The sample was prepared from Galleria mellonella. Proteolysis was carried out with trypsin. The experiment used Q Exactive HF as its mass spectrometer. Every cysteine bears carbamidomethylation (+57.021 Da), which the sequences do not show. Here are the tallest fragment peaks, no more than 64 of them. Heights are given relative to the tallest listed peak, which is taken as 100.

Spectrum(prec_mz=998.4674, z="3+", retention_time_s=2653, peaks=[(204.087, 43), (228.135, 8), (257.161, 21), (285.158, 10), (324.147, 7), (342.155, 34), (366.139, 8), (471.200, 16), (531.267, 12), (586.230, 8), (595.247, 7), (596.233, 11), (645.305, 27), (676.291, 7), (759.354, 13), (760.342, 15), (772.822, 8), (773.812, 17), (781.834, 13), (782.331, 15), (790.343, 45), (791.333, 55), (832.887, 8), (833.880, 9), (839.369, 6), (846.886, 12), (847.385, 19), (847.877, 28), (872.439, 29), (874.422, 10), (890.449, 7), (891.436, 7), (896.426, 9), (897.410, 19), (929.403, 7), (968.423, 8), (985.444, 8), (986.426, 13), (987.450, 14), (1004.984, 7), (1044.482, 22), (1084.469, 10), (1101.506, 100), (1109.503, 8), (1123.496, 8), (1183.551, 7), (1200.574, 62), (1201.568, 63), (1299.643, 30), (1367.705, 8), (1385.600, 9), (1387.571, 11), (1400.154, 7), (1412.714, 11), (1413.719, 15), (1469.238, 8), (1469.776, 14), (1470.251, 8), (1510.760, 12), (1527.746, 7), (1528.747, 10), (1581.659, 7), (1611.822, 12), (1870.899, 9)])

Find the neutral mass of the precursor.
Neutral mass: 2992.380 Da; formula: (m/z − 1.00728) × 3.

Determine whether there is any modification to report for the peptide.
Modified: yes (deamidation on N5 and deamidation on N11).

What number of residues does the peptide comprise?
Residues: 27.

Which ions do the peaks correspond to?
1101.51 y10, 1201.57 y11 13C, 1200.57 y11, 791.33 b14 2+, 342.16 b3, 1299.64 y12, 872.44 y7, 847.88 b15 2+, 645.31 y5, 1044.48 y9, 897.41 b16 2+, 471.20 b4, 782.33 b14-H2O 2+, 1413.72 y13 13C, 987.45 y8, 759.35 y6, 986.43 b9, 531.27 y4, 1412.71 y13, 1084.47 y10-NH3, 1528.75 y14 13C, 1870.90 y17, 586.23 b5, 1123.50 b10, 228.14 internal-LN, 1109.50 b21-NH3 2+, 968.42 b9-H2O, 1400.15 y25 2+, 1183.55 y11-NH3, 324.15 b3-H2O, 1527.75 y14, 1581.66 b14, 839.37 b15-NH3 2+

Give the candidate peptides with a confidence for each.
GHFEN[+0.9840]GETIHN[+0.9840]DLDIVVGGDLNNNQNR
ID confidence: 0.98
Not ruled out: nothing close

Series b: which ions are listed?
b3, b4, b5, b9, b10, b14, b15 and b16.

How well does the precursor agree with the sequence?
The error is +8.6 ppm relative to the theoretical m/z of 998.4588.

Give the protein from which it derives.
Apolipophorin isoform X1 (LOC113521068, A0A6J1X726), residues 1203 to 1229.

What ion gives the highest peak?
The ion y10 gives the peak at m/z 1101.506; it corresponds to the last 10 residues (GGDLNNNQNR), charge 1+.